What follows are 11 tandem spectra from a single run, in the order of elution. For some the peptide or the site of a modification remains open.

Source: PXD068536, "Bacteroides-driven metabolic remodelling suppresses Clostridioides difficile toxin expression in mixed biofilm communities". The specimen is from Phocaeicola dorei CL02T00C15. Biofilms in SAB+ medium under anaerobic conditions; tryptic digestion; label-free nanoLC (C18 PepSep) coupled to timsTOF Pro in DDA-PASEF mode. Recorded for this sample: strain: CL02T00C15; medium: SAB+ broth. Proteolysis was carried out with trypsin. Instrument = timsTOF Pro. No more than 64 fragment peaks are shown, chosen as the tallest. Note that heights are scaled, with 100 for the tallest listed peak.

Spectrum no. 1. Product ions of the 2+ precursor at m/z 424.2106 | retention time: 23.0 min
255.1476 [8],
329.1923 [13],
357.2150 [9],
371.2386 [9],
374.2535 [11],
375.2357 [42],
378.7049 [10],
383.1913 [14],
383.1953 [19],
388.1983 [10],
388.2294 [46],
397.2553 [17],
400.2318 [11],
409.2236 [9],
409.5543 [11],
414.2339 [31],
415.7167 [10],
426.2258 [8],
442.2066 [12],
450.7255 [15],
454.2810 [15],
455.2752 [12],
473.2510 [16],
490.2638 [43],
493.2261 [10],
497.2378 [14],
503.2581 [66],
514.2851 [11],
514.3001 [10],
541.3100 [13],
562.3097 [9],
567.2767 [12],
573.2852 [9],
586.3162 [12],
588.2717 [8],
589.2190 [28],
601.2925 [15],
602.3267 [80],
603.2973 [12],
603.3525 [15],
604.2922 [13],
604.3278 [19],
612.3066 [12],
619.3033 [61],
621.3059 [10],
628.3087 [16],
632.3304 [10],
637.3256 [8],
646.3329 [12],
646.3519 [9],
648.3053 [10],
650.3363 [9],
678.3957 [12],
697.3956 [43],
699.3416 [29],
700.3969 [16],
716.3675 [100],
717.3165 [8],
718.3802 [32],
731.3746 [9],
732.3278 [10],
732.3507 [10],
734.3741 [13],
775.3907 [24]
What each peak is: 388.2294 -> y3; 503.2581 -> y4; 602.3267 -> y5; 716.3675 -> y6; 699.3416 -> y6-NH3
Interpretation: MNVDNVR (85%)
Precursor neutral mass: 846.407 Da

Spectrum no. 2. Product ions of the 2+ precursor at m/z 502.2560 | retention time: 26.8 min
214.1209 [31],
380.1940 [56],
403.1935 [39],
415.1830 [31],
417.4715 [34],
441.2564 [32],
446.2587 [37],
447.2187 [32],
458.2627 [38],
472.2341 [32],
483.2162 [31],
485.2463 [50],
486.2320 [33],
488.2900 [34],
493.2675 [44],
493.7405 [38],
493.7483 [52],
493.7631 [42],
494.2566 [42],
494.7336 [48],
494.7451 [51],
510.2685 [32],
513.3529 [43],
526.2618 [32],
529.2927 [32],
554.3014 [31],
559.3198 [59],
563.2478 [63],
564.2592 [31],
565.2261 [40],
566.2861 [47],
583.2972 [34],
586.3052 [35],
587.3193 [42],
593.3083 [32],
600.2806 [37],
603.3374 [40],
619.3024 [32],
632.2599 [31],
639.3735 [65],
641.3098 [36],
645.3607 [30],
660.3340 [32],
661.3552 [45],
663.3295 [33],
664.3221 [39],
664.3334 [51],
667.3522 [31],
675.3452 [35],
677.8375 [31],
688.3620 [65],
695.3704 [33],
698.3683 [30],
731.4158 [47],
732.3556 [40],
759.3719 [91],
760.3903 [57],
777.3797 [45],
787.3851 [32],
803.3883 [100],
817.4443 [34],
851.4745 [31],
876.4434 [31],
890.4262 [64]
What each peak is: no ion series assigned
Interpretation: no reliable match
Precursor neutral mass: 1002.497 Da

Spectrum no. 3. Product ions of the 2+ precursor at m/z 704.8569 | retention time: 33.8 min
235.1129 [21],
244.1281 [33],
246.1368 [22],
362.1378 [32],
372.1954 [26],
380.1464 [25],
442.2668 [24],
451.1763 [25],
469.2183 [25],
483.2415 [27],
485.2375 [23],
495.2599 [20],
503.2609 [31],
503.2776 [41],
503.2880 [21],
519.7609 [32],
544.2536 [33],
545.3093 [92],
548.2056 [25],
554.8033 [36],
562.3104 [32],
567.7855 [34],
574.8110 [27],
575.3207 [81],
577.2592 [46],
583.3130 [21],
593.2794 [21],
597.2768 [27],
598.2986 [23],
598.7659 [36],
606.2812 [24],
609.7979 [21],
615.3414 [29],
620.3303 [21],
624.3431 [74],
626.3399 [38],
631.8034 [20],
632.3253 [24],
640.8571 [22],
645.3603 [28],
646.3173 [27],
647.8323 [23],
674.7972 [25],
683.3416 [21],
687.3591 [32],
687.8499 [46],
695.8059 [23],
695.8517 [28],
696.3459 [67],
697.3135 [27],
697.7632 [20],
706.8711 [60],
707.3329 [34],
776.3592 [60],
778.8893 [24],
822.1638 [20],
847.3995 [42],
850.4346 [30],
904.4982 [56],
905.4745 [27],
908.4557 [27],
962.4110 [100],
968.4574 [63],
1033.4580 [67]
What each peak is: 503.2776 -> y5; 632.3253 -> y6; 850.4346 -> y8; 646.3173 -> y13-H2O++; 695.8517 -> precursor-H2O++; 696.3459 -> precursor-NH3++
Interpretation: VSVGDTFAETPASK (60%)
Precursor neutral mass: 1407.699 Da

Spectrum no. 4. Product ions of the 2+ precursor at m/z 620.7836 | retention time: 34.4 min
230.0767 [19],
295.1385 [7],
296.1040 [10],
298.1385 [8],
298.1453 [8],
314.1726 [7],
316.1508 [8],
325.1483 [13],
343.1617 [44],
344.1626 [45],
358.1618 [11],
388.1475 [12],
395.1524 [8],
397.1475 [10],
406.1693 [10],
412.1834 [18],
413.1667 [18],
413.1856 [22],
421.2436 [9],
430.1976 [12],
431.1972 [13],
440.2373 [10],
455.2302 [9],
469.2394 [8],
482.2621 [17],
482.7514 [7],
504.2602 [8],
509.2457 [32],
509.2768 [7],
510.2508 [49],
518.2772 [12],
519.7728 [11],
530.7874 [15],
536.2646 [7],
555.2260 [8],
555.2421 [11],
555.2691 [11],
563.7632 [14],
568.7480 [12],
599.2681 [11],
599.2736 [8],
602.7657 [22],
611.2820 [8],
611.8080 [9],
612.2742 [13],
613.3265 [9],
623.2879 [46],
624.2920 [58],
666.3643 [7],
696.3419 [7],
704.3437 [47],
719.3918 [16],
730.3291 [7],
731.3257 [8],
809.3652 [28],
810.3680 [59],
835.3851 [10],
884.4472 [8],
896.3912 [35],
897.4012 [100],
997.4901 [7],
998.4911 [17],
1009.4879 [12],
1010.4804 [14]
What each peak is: no ion series assigned
Interpretation: unknown
Precursor neutral mass: 1239.553 Da

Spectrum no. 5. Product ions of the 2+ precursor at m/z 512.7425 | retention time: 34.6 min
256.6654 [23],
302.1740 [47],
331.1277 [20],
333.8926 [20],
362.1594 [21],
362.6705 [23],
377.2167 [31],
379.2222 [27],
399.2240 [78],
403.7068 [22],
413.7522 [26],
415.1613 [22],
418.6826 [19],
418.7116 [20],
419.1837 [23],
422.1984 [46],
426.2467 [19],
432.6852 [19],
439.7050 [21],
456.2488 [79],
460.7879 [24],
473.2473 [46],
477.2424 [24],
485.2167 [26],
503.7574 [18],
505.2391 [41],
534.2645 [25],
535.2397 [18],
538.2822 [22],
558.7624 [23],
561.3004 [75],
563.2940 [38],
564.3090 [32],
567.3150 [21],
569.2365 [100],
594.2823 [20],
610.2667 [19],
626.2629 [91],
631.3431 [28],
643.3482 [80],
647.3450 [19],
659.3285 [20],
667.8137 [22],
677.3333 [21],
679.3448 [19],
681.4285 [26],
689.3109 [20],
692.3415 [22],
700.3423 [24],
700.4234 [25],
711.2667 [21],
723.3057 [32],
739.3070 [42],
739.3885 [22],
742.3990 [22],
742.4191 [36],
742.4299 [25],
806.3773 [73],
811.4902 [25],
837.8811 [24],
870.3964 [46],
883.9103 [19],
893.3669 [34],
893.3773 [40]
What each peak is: no ion series assigned
Interpretation: none found
Precursor neutral mass: 1023.470 Da

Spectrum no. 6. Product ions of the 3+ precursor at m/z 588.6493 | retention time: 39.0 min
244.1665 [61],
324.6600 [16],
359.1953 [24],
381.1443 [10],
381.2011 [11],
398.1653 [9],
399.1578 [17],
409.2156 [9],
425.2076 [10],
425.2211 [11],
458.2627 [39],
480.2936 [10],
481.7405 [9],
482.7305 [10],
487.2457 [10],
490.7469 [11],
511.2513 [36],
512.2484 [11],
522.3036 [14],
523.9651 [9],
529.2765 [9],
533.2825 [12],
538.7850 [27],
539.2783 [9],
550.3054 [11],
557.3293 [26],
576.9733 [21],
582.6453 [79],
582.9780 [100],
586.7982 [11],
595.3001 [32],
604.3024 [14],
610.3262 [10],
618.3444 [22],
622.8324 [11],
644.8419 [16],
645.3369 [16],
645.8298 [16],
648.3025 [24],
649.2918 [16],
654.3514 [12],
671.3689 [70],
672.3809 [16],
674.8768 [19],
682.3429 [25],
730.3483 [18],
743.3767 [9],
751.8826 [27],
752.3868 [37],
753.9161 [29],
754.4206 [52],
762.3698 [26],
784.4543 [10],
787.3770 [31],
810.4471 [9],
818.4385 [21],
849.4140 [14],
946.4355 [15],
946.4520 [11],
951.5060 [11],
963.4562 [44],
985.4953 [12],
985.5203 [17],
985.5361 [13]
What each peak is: no ion series assigned
Interpretation: unidentified
Precursor neutral mass: 1762.926 Da

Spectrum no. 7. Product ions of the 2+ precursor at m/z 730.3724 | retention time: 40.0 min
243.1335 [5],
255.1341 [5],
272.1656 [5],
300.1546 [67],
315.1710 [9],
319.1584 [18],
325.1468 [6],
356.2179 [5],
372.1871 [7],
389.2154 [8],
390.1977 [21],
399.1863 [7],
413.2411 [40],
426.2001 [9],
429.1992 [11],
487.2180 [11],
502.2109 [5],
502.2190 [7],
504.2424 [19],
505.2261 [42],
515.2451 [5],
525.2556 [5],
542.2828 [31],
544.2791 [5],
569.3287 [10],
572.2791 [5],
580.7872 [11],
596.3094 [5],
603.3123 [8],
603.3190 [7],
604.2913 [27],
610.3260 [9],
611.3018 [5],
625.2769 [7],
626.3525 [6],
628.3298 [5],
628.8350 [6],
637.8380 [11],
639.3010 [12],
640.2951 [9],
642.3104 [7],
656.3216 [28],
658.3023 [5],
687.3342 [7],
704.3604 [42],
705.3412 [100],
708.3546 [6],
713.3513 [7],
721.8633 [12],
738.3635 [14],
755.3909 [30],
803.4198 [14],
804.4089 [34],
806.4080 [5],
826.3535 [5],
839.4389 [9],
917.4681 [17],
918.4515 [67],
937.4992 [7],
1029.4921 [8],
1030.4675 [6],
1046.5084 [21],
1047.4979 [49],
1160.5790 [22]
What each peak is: no ion series assigned
Interpretation: no reliable match
Precursor neutral mass: 1458.730 Da
Some peaks fit a peptide that may have been co-isolated: DALLENVTVDANGK, 2+, precursor 729.87. Ions: 300.1546 -> b3; 389.2154 -> y4; 413.2411 -> b4; 504.2424 -> y5; 542.2828 -> b5; 603.3123 -> y6; 656.3216 -> b6; 704.3604 -> y7; 755.3909 -> b7; 917.4681 -> y9; 1046.5084 -> y10

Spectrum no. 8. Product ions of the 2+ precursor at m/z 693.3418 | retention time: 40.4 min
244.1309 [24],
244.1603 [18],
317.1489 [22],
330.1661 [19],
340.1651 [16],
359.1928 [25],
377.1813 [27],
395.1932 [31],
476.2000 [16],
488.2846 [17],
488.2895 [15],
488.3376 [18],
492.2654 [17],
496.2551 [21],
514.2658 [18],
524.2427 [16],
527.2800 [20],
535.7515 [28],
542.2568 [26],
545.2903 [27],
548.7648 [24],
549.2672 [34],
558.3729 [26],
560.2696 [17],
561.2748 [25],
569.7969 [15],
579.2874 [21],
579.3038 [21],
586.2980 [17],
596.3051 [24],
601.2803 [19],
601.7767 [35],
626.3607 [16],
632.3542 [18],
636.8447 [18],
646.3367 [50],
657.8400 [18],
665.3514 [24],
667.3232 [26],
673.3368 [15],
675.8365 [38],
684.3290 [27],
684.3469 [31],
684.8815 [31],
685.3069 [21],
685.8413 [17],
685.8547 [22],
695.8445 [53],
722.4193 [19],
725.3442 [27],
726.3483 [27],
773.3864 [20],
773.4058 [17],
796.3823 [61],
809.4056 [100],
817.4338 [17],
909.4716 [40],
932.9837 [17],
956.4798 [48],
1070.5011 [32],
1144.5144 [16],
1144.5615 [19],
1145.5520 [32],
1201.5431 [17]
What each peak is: no ion series assigned
Interpretation: no confident match
Precursor neutral mass: 1384.669 Da
Some peaks fit a peptide that may have been co-isolated: ELSTFYTSVDPK, 2+, precursor 693.84. Ions: 330.1661 -> b3; 359.1928 -> y3; 545.2903 -> y5; 646.3367 -> y6; 809.4056 -> y7

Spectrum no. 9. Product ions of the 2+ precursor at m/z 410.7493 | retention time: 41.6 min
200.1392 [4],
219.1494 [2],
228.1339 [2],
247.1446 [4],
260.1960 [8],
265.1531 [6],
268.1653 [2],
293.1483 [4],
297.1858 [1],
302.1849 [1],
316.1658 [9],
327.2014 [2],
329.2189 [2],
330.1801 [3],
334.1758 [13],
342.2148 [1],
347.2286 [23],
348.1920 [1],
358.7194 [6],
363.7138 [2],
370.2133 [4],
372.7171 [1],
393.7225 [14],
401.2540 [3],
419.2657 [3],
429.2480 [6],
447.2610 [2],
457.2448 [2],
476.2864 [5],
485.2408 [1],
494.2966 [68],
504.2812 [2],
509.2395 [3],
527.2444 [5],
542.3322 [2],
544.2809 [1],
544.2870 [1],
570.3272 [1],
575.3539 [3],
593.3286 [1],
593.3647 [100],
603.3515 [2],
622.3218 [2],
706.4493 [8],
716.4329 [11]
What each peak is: no ion series assigned
Interpretation: unidentified
Precursor neutral mass: 819.484 Da

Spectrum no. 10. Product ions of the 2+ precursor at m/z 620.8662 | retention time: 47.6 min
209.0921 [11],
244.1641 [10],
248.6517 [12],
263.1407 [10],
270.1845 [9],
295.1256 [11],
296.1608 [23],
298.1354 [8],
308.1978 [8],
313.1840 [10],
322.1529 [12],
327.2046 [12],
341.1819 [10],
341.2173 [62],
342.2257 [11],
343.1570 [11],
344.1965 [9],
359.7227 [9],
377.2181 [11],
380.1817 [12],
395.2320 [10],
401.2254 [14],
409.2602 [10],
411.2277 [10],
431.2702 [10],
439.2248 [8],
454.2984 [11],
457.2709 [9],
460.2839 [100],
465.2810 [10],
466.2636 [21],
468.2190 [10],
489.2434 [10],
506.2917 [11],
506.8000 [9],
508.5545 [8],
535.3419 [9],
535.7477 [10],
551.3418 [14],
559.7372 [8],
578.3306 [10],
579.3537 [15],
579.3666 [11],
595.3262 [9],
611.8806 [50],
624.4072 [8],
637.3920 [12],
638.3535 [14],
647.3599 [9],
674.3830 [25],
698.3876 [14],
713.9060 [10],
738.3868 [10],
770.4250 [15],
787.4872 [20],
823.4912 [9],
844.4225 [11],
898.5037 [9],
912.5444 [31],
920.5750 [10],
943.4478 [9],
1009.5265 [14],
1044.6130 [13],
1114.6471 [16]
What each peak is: no ion series assigned
Interpretation: none found
Precursor neutral mass: 1239.718 Da

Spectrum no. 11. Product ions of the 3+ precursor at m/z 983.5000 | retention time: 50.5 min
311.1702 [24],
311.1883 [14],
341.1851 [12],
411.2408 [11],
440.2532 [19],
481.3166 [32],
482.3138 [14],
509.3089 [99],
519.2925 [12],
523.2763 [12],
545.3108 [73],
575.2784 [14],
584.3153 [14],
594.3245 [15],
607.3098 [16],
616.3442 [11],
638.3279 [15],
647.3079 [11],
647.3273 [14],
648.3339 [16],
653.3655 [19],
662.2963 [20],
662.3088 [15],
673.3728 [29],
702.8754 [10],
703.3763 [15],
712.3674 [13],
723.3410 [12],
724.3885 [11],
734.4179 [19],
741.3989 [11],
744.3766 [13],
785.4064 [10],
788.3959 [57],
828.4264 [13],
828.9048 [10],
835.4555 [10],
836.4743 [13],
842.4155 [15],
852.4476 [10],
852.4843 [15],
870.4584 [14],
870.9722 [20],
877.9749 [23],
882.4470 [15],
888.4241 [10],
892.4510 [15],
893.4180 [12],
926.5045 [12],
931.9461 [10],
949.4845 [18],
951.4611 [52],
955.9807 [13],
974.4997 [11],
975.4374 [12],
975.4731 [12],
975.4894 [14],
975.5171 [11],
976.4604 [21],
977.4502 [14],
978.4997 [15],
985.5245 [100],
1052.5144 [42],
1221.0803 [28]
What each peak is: no ion series assigned
Interpretation: unknown
Precursor neutral mass: 2947.478 Da